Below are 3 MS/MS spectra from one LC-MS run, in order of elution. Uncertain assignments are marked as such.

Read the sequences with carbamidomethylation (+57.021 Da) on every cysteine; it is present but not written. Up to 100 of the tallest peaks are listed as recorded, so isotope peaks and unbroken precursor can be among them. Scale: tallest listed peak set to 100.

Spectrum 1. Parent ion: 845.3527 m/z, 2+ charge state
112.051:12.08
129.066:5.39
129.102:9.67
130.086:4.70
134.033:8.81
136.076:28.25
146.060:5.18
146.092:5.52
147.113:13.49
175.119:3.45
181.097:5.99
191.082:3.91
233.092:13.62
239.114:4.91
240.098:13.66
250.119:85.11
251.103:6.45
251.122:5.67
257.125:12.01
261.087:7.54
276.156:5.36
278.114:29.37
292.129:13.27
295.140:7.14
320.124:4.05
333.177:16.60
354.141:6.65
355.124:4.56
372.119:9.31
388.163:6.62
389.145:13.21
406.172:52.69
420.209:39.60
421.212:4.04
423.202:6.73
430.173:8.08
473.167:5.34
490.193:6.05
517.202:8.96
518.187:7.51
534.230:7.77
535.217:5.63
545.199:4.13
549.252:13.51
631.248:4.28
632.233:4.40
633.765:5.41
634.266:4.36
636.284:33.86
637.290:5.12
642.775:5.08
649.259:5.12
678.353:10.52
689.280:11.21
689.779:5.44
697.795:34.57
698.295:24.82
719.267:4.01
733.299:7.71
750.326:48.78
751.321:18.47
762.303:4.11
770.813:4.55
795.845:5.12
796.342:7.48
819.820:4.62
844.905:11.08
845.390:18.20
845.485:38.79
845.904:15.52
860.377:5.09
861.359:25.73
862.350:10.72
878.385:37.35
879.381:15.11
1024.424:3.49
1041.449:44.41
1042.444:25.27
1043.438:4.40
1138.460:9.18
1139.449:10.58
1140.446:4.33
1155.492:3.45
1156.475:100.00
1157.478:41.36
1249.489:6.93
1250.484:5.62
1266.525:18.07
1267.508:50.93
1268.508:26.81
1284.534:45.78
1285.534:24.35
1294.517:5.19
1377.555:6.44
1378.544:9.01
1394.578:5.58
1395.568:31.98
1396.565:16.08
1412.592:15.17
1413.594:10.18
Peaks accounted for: y1-H2O = 129.10 | y1-NH3 = 130.09 | imm. Y = 136.08 | y1 = 147.11 | a2 = 250.12 | a2 isotope = 251.12 | internal QQ = 257.13 | b2-NH3 = 261.09 | y2 = 276.16 | b2 = 278.11 | internal YQ = 292.13 | y3 = 333.18 | b3-H2O = 388.16 | b3-NH3 = 389.15 | b3 = 406.17 | y4 = 420.21 | y4 isotope = 421.21 | b4-NH3 = 517.20 | b4 = 534.23 | internal YQQN(deam) = 535.22 | y5 = 549.25 | b5-H2O = 631.25 | b5-NH3 = 632.23 | y11-H2O++ = 633.77 | y11-H2O++ isotope = 634.27 | y6 = 636.28 | y6 isotope = 637.29 | y11++ = 642.78 | b5 = 649.26 | y12-H2O++ = 697.80 | y12-H2O++ isotope = 698.30 | y7-NH3 = 733.30 | y7 = 750.33 | y8-H2O = 860.38 | y8-NH3 = 861.36 | y8 = 878.39 | y8 isotope = 879.38 | y9-NH3 = 1024.42 | y9 = 1041.45 | y9 isotope = 1042.44 | y10-H2O = 1138.46 | y10-NH3 = 1139.45 | y10-NH3 isotope = 1140.45 | y10 = 1156.48 | y10 isotope = 1157.48 | y11-H2O = 1266.53 | y11-NH3 = 1267.51 | y11-NH3 isotope = 1268.51 | y11 = 1284.53 | y11 isotope = 1285.53 | y12-H2O = 1394.58 | y12-NH3 = 1395.57 | y12-NH3 isotope = 1396.57 | y12 = 1412.59 | y12 isotope = 1413.59
Plausible peptides:
* NYQQN(deam)YQNSESGEK, probability 99%
Mass error: -0.3 ppm; Species: Mus musculus

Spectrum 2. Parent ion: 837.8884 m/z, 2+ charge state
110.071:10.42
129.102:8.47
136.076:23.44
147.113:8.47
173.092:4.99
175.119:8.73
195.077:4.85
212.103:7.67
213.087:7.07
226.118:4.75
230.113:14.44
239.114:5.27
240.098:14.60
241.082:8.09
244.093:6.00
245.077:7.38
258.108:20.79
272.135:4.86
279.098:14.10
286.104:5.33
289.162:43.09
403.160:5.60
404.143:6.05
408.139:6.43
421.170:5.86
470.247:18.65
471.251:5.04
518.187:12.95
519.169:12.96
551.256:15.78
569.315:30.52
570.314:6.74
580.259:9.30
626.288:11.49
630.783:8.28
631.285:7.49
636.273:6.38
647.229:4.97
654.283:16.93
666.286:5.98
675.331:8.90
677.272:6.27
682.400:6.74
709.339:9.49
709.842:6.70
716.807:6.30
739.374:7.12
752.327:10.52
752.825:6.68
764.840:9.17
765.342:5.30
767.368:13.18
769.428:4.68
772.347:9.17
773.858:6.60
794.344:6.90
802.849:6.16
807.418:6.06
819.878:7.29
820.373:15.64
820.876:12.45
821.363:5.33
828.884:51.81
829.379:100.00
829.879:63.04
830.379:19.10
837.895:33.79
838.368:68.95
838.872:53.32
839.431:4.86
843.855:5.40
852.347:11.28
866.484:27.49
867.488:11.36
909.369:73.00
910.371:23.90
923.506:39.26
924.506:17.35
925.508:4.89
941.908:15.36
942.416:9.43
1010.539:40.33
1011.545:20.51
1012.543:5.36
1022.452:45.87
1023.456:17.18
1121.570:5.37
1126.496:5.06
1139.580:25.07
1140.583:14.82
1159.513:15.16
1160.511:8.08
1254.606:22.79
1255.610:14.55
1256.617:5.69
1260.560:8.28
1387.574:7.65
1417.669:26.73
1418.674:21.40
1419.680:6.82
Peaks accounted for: imm. H = 110.07 | y1-H2O = 129.10 | imm. Y = 136.08 | y1 = 147.11 | a2 = 230.11 | b2-H2O = 240.10 | b2-NH3 = 241.08 | internal DE = 245.08 | b2 = 258.11 | internal YD = 279.10 | b3-H2O = 403.16 | b3-NH3 = 404.14 | internal EYD = 408.14 | b3 = 421.17 | b4-H2O = 518.19 | b4-NH3 = 519.17 | y4 = 569.32 | y4 isotope = 570.31 | b5-H2O = 647.23 | y5 = 682.40 | y12++ = 709.34 | y12++ isotope = 709.84 | b13++ = 764.84 | b13++ isotope = 765.34 | y6 = 769.43 | y13++ = 773.86 | parent-H2O++ = 828.88 | parent-NH3++ = 829.38 | parent-NH3++ isotope = 829.88 | parent-NH3++ 2nd isotope = 830.38 | parent++ = 837.90 | y7 = 866.48 | y7 isotope = 867.49 | y8 = 923.51 | y8 isotope = 924.51 | y8 2nd isotope = 925.51 | y9 = 1010.54 | y9 isotope = 1011.55 | y9 2nd isotope = 1012.54 | y10-H2O = 1121.57 | y10 = 1139.58 | y10 isotope = 1140.58 | y11 = 1254.61 | y11 isotope = 1255.61 | y11 2nd isotope = 1256.62 | y12 = 1417.67 | y12 isotope = 1418.67 | y12 2nd isotope = 1419.68
Plausible peptides:
* QEYDESGPSIEHRK, probability 75%

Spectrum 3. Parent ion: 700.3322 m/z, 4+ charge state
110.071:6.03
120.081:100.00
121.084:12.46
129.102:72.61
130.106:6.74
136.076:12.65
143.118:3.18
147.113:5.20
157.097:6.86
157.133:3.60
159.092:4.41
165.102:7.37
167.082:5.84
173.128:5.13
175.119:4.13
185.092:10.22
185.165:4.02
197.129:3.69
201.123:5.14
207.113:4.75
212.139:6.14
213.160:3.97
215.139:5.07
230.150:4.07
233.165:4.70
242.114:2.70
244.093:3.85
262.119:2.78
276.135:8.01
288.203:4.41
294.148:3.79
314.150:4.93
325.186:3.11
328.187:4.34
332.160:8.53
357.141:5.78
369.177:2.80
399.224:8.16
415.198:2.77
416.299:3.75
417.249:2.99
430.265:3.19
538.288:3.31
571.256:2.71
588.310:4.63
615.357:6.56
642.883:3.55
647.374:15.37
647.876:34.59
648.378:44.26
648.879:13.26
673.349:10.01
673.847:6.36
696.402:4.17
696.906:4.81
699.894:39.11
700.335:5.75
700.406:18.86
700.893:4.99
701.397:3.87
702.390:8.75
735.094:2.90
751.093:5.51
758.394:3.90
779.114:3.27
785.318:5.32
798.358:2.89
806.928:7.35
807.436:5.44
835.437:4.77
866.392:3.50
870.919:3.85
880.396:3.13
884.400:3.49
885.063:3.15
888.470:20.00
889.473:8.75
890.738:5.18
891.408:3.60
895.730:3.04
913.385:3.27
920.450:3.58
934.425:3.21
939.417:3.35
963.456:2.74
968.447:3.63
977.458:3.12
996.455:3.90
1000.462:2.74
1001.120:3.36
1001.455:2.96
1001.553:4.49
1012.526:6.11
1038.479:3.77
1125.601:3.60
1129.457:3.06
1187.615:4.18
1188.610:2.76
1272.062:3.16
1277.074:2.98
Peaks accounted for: imm. H = 110.07 | imm. Y = 136.08 | imm. W = 159.09 | y1 = 175.12 | y15+++ = 538.29 | y5 = 588.31 | y12++ = 673.35 | y12++ isotope = 673.85 | parent++++ = 700.34 | y14++ = 758.39 | b6 = 785.32 | y15++ = 806.93 | y15++ isotope = 807.44 | y16++ = 835.44 | b7 = 913.39 | y9 = 1012.53 | y10 = 1125.60 | b9 = 1129.46
Plausible peptides:
* N(deam)WRDPDQTDGPGLGYLSSHIANVER, probability 80%

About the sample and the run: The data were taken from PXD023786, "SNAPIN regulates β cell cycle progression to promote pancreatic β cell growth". Sample from Mus musculus. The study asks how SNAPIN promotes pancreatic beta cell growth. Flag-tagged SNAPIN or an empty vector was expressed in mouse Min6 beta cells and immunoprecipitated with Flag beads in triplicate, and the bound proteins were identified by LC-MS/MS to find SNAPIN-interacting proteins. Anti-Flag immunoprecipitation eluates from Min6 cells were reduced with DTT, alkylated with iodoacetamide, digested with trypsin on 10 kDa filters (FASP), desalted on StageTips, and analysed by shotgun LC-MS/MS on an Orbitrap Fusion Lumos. Experimental condition: strain: Min6; material: pancreatic beta cell line cells; treatment: anti-Flag pull-down; extract: Flag immunoprecipitation eluate. Digestion was done with trypsin. Fragmentation by HCD; spectra measured on Orbitrap Fusion Lumos.